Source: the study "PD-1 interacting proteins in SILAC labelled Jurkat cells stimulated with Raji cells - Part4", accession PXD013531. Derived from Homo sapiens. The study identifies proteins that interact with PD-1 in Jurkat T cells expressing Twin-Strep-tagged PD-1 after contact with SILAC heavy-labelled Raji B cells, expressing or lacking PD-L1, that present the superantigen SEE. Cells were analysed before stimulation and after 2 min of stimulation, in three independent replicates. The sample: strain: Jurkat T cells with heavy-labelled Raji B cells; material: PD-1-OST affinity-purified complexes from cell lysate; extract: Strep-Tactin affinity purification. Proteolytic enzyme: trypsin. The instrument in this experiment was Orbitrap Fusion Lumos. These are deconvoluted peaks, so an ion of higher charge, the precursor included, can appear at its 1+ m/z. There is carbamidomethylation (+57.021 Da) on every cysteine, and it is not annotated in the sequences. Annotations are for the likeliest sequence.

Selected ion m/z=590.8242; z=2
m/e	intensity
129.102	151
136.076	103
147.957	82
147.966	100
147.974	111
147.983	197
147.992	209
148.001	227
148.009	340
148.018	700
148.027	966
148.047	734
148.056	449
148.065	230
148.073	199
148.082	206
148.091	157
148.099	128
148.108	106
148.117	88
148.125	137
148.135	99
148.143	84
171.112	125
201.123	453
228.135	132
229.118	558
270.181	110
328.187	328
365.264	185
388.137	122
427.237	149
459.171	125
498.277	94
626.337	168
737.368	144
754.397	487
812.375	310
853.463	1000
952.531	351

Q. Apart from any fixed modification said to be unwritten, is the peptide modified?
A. Yes. Reportable: a heavy SILAC label on K11.

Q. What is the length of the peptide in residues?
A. 11 residues long.

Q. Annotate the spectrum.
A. a2 at 201.123, b2 at 229.118, b3 at 328.187, y4 at 427.237, y5 at 498.277, y6 at 626.337, y8 at 853.463, y9 at 952.531

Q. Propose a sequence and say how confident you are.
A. DLVVQQAGTNK[+8.0142]
How sure: 0.99